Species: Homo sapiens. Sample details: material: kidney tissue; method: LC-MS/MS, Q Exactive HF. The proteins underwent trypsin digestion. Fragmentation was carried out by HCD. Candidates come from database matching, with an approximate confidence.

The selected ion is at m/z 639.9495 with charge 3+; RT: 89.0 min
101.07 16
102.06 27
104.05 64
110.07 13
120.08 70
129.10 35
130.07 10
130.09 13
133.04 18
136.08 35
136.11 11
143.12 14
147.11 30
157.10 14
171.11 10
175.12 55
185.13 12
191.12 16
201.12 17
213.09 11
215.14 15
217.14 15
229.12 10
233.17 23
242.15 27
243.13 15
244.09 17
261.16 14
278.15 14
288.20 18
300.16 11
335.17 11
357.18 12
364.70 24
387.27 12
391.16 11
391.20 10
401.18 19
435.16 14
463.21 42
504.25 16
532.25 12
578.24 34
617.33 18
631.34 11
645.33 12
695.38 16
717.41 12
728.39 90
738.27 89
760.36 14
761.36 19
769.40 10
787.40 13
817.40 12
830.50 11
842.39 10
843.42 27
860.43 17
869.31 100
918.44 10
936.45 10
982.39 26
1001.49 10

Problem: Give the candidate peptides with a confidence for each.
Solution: IFGGELTSMIMC[Carbamidomethyl]DQC[Carbamidomethyl]R
ID confidence: 99%

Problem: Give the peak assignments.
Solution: imm. Q (101.07); imm. E (102.06); imm. M (104.05); imm. F (120.08); imm. C(cam) (133.04); y1 (175.12); int LT (215.14); a2 (233.17); int EL (243.13); int DQ (244.09); b2 (261.16); int GEL (300.16); int GGEL (357.18); int FGGE (391.16); y6^2+ (435.16); y3 (463.21); b5 (504.25); y4 (578.24); b6 (617.33); y5 (738.27); b8-H2O (787.40); y6 (869.31); b9-H2O (918.44); b9 (936.45); y7 (982.39)

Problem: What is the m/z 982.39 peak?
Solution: At m/z 982.39: y7, corresponding to the last 7 residues (IMCDQCR), charge 1+.